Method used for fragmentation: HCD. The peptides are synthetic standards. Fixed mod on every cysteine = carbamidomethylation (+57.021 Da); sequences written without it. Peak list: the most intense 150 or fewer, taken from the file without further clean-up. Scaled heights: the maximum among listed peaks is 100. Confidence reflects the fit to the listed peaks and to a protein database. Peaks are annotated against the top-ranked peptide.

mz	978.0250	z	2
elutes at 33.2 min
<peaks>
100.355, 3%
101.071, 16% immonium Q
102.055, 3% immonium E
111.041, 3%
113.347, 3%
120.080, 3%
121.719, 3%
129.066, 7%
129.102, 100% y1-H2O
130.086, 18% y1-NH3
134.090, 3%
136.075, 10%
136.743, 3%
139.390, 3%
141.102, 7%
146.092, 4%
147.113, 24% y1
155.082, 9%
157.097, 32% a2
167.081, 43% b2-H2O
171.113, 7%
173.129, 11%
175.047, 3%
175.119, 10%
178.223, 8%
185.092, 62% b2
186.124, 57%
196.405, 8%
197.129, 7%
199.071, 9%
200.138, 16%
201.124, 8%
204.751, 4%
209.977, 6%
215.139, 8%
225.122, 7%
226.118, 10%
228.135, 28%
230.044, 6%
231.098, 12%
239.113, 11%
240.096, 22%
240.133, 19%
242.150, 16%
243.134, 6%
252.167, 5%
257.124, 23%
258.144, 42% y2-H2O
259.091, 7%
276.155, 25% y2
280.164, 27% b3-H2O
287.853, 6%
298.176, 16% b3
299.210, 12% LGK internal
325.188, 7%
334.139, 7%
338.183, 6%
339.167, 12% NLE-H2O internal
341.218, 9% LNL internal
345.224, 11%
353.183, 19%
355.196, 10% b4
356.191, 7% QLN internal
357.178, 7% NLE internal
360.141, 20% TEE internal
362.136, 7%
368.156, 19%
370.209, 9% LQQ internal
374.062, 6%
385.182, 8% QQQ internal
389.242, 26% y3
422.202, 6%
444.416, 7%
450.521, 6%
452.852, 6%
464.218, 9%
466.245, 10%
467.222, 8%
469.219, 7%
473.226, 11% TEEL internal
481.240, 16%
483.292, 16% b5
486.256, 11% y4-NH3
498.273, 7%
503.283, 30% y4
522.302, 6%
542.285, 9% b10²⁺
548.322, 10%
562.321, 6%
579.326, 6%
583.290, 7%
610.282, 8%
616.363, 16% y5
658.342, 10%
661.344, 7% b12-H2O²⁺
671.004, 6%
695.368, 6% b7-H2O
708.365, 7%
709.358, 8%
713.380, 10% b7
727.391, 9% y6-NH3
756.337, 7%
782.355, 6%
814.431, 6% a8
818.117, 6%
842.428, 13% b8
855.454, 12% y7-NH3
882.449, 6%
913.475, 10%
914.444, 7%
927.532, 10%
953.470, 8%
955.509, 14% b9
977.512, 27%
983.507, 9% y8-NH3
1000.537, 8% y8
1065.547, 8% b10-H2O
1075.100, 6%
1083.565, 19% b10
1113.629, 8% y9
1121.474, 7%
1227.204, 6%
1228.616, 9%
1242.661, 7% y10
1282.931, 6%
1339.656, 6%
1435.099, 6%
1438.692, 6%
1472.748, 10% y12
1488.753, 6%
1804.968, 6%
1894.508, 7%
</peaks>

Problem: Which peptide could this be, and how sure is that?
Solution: PSLGKTEELQQQLNLEK (very high, 99%)

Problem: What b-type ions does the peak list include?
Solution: b2, b3, b4, b5, b7, b8, b9 and b10.